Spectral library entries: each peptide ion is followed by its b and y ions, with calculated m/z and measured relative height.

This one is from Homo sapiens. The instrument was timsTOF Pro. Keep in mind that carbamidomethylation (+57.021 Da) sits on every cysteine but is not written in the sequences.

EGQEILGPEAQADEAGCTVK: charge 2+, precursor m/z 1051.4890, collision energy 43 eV
-----
1545.721;203 = y15
1432.637;221 = y14
1375.616;362 = y13
1338.617;362 = b13
1149.521;513 = y11
1078.483;460 = y10
1024.495;106 = b10
950.425;477 = y9
879.388;424 = y8
764.361;230 = y7
727.362;371 = b7
670.341;583 = b6
635.318;292 = y6
564.281;424 = y5
557.257;521 = b5
444.173;999 = b4
315.130;380 = b3
-----

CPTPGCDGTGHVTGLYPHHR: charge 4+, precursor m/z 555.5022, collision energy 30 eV
-----
1273.655;137 = y11
1140.420;47 = b11
1079.574;146 = y9
1003.361;148 = b10
980.506;125 = y8
946.339;31 = b9
930.932;165 = y17 2+
882.405;186 = y16 2+
879.458;266 = y7
853.894;137 = y15 2+
822.437;163 = y6
773.879;59 = y14 2+
755.824;92 = b15 2+
716.366;71 = y13 2+
709.353;323 = y5
699.282;269 = b14 2+
673.243;139 = b6
670.772;132 = b13 2+
637.331;113 = y11 2+
620.248;153 = b12 2+
608.820;111 = y10 2+
570.714;328 = b11 2+
546.290;999 = y4
540.291;104 = y9 2+
513.213;26 = b5
490.757;193 = y8 2+
449.237;174 = y3
359.138;295 = b3
355.180;167 = y5 2+
312.178;229 = y2
273.648;177 = y4 2+
258.091;219 = b2
225.122;196 = y3 2+
-----

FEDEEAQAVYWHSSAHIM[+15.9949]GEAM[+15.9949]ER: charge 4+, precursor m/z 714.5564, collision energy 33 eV
-----
1263.546;672 = y11
1105.476;431 = y9
1103.494;456 = y19 2+
1003.946;723 = y17 2+
968.427;258 = y16 2+
968.418;672 = y8
920.363;112 = b8
918.893;586 = y15 2+
855.333;405 = y7
849.326;396 = b7
837.362;680 = y14 2+
753.320;456 = b12 2+
744.322;594 = y13 2+
708.298;336 = y6
675.792;405 = y12 2+
651.277;551 = y5
650.230;603 = b5
632.276;637 = y11 2+
553.242;491 = y9 2+
522.234;207 = y4
392.145;749 = b3
277.118;999 = b2
-----

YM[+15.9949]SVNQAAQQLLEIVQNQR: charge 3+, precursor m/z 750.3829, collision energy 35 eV
-----
1363.667;192 = b12
1250.583;103 = b11
1240.701;118 = y10
1137.499;210 = b10
1112.642;277 = y9
1009.441;140 = b9
999.558;232 = y8
886.474;479 = y7
881.382;221 = b8
819.950;217 = y14 2+
810.345;214 = b7
757.432;619 = y6
739.308;453 = b6
684.883;77 = y11 2+
644.347;999 = y5
611.249;133 = b5
545.279;568 = y4
497.206;590 = b4
417.220;269 = y3
398.138;217 = b3
311.106;240 = b2
303.178;288 = y2
-----

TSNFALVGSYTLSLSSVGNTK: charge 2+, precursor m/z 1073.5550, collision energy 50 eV
-----
1512.790;525 = y15
1413.722;422 = y14
1356.701;86 = y13
1269.668;474 = y12
1106.605;224 = y11
1005.557;284 = y10
892.473;370 = y9
877.441;310 = b9
805.441;396 = y8
790.409;680 = b8
733.388;431 = b7
692.357;594 = y7
634.320;999 = b6
605.325;388 = y6
521.235;612 = b5
518.293;612 = y5
450.198;982 = b4
419.225;921 = y4
362.203;801 = y3
303.130;810 = b3
-----

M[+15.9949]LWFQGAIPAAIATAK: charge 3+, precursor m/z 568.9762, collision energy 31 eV
-----
1111.647;472 = y12
983.588;222 = y11
926.567;194 = y10
850.392;389 = b7
779.354;435 = b6
742.446;805 = y8
722.333;731 = b5
645.393;462 = y7
594.274;324 = b4
574.356;527 = y6
556.327;509 = y12 2+
503.319;675 = y5
447.206;204 = b3
390.235;980 = y4
371.727;999 = y8 2+
319.198;444 = y3
-----

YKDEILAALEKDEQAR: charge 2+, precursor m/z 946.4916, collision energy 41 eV
-----
1600.818;541 = y14
1389.726;305 = b12
1130.580;513 = y10
1017.562;527 = b9
988.506;305 = y8
904.477;736 = b8
875.422;611 = y7
833.440;736 = b7
762.403;999 = b6
746.379;402 = y6
649.319;708 = b5
503.257;569 = y4
374.215;666 = y3
292.166;888 = b2
-----

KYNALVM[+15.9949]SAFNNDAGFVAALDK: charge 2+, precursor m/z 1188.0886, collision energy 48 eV
-----
1539.744;439 = y15
1484.684;357 = b13
1452.712;382 = y14
1234.606;81 = y12
1120.563;97 = y11
1006.520;187 = y10
994.503;235 = b9
923.466;366 = b8
891.493;106 = y9
836.433;211 = b7
820.456;309 = y8
763.435;300 = y7
689.398;447 = b6
616.366;382 = y6
590.330;333 = b5
517.298;804 = y5
477.246;471 = b4
446.261;999 = y4
375.224;382 = y3
262.140;471 = y2
-----

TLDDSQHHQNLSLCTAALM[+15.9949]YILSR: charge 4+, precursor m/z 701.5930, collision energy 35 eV
-----
1289.587;160 = b11
1176.503;224 = b10
1158.523;52 = b20 2+
1154.624;112 = y10
1076.991;136 = b19 2+
1072.541;40 = y18 2+
1062.460;108 = b9
1053.576;48 = y9
1004.011;180 = y17 2+
1003.473;244 = b18 2+
982.539;276 = y8
946.931;328 = b17 2+
934.401;40 = b8
911.502;244 = y7
911.413;316 = b16 2+
875.894;388 = b15 2+
825.370;400 = b14 2+
798.418;224 = y6
797.342;200 = b7
745.355;116 = b13 2+
688.813;611 = b12 2+
657.831;180 = y11 2+
651.382;999 = y5
645.297;316 = b11 2+
588.755;336 = b10 2+
532.225;228 = b5
491.773;420 = y8 2+
488.319;623 = y4
456.255;224 = y7 2+
445.193;208 = b4
399.713;224 = y6 2+
375.235;332 = y3
262.151;364 = y2
215.139;539 = b2
-----

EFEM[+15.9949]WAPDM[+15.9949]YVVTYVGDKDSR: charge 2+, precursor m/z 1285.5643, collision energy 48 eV
-----
1431.560;836 = b11
1332.491;200 = b10
1139.569;200 = y10
1040.501;390 = y9
1022.392;999 = b8
810.313;536 = b6
776.390;318 = y7
739.276;418 = b5
677.321;890 = y6
553.196;218 = b4
262.151;572 = y2
-----

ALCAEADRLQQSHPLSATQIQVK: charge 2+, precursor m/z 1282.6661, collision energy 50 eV
-----
1480.696;284 = b13
1256.605;592 = b11
1084.636;604 = y10
874.499;728 = y8
787.467;284 = y7
487.324;999 = y4
374.240;604 = y3
-----